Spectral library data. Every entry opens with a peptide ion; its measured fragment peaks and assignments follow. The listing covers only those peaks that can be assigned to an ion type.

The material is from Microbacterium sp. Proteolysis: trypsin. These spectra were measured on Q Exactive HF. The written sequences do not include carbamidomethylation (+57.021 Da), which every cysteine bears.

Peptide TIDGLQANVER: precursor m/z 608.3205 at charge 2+
86.097 10 immonium L/I
101.072 7 immonium Q
175.119 11 y1
187.144 100 a2
215.139 17 b2
286.141 2 y5-NH3++
304.161 2 y2
330.165 2 b3
369.176 4 b4-H2O
387.186 3 b4
517.273 2 y4
588.311 16 y5
699.346 2 y6-NH3
716.369 22 y6
886.472 19 y8
984.474 2 y9-NH3
1001.499 60 y9
Reliability: 0.99